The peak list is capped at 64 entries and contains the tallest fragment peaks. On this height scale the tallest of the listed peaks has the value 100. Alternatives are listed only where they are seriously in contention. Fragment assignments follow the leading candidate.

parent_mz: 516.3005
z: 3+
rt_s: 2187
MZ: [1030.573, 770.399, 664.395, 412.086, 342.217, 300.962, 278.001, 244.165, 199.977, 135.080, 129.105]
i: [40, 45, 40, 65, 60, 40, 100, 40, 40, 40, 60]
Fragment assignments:
| m/z | ion |
|---|---|
| 664.395 | y6 |
| 342.217 | b3 +KVN |
| 770.399 | b7 |
| 1030.573 | b9 +LF |
Candidate sequences:
#1 KVNPETTLFLVASK (confidence 90%)
Chemical formula: C71H119N17O21
Calculated mass: 1545.8766 Da
Intensity explained: 32%
Bond coverage: 4 of 13
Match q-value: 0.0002
Protein match: Glucose-6-phosphate isomerase (pgi, P0A6T2)
Location: 195-208
Organism: Escherichia coli
Neutral mass: 1545.880 Da
Residues whose order the peaks leave open: K1-N3, P4-T7, L10-K14

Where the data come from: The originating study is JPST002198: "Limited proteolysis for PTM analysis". Enzyme: trypsin. For these measurements the instrument was TripleTOF 5600.